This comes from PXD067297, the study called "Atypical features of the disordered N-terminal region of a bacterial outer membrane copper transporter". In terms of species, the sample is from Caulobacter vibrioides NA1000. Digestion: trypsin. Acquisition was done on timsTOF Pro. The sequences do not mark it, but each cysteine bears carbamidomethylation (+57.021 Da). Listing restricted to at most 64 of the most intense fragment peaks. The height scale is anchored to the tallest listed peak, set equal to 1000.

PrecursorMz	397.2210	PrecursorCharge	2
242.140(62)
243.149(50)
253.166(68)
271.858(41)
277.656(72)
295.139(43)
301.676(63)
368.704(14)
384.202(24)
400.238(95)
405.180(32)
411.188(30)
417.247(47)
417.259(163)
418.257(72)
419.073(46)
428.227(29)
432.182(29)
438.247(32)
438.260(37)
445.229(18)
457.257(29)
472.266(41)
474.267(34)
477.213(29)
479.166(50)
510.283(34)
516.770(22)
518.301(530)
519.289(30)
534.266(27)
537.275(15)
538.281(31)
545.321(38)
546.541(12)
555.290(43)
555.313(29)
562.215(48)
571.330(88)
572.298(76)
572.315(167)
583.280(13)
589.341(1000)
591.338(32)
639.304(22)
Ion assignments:
y3 417.26
y4 518.30
y5 589.34
y6²⁺ 368.70
y3-NH3 400.24
y5-H2O 571.33
y5-NH3 572.32
Top hit: GFATNKR - fairly confident, 95%
Elemental formula: C34H56N12O10
Theoretical neutral mass: 792.4242 Da
Precursor mass error: +4.0 ppm
Share of listed intensity explained: 59%
Cleavages seen: 4 of 6
Protein match: DNA topoisomerase 4 subunit A (parC, O54478)
Protein positions: 749-755
Protein's organism: Caulobacter vibrioides
Neutral mass: 792.427 Da
Residues whose order the peaks leave open: N5-R7